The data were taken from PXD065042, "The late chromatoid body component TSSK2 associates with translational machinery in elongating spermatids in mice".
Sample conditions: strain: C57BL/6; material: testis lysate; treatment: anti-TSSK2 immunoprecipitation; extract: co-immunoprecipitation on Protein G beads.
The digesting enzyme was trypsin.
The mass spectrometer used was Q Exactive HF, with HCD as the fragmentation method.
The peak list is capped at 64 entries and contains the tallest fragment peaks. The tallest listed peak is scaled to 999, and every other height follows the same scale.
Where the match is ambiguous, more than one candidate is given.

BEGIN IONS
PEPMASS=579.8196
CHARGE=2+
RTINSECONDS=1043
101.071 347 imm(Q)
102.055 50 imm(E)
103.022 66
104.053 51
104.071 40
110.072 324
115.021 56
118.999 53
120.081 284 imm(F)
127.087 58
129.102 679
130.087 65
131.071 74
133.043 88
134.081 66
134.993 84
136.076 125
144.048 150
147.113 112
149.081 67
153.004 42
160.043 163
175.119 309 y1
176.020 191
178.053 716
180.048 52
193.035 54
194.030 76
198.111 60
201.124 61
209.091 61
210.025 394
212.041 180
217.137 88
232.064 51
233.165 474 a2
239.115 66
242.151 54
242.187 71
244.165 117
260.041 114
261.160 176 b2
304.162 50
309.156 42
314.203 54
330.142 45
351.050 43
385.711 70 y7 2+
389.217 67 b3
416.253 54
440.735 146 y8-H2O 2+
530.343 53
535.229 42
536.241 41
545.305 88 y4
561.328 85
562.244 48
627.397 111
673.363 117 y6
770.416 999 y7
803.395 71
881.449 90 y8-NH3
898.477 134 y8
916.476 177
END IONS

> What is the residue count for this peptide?
It has 10 residues.

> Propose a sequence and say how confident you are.
  FIQPGAEQLR (confidence 99%)

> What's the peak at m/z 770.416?
Identity of m/z 770.416: y7 - the last 7 residues (PGAEQLR), charge 1+.

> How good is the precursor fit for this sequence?
m/z calculated: 579.8169. Resulting error: +4.6 ppm.

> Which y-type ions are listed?
y1, y4, y6, y7 and y8.